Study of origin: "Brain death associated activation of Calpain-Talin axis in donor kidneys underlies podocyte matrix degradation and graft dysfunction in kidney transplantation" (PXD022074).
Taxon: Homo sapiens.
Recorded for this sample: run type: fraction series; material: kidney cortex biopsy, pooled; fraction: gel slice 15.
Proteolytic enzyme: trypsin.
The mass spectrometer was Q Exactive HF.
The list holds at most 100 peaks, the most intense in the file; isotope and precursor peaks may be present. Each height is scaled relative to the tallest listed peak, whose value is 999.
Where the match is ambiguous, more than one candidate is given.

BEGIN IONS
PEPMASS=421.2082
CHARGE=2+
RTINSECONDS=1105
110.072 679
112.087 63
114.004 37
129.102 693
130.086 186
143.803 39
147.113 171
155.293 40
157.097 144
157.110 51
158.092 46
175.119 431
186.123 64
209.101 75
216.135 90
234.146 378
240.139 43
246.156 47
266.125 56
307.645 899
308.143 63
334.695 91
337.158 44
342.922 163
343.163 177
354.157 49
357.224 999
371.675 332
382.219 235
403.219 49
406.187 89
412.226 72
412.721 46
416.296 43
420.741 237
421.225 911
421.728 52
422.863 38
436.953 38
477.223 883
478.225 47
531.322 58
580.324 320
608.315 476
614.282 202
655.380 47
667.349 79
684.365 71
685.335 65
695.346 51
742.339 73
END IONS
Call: VGAHAC[Carbamidomethyl]AR
Probability correct: 99%
Other candidates: none
Mods: carbamidomethylation on C6
Theoretical neutral mass: 840.4025 Da
Precursor mass error: -0.7 ppm
Intensity explained: 49%
Cleavages seen: 7 of 7
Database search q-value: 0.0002
Residues the ladder does not order: none
Interpreted peaks:
307.645	y5 2+
477.223	y4
129.102	a2
110.072	immonium H
175.119	y1
371.675	y7 2+
614.282	y5
343.163	y6 2+
157.097	b2
406.187	y3
209.101	internal AH
742.339	y7
308.143	y5 2+ M+1
112.087	immonium R-NH3
266.125	internal GAH
157.110	y1-H2O
478.225	y4 M+1
246.156	y2
158.092	y1-NH3